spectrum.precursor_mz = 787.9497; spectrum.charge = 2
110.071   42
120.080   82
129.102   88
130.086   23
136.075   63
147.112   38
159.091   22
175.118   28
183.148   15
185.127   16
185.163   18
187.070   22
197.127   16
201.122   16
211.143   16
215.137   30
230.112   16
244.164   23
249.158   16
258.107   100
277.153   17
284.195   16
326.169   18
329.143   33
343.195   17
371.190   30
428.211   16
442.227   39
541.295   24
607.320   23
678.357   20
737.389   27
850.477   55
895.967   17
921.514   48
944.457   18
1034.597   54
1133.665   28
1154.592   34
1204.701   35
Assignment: ADAIAVIAPSFFKPK
Conf.: secure
Could also be: none close
Modifications: none
Monoisotopic mass: 1573.8868 Da
Precursor error: -1.2 ppm
From protein: N-acetylneuraminate lyase (npl, A0A671X4G8)
Protein's organism: Sparus aurata
Precursor neutral mass: 1573.885 Da
Order not fixed by the main ion series: A1-D2, P9-K13
What each peak is:
mz,ion
258.107,b3
129.102,y1-H2O
120.080,immonium F
850.477,y7
1034.597,y9
921.514,y8
442.227,b5
147.112,y1
1204.701,y11
371.190,b4
1133.665,y10
541.295,b6
244.164,y2
130.086,y1-NH3
607.320,PSFFK internal
187.070,b2
343.195,a4
185.127,AI internal
230.112,a3
284.195,IAV internal

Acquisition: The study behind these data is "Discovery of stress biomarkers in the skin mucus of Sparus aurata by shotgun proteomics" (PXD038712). Source organism: Sparus aurata. Recorded for this sample: material: skin mucus; treatment: hypoxia. Protein cleavage by trypsin. Instrument | Q Exactive.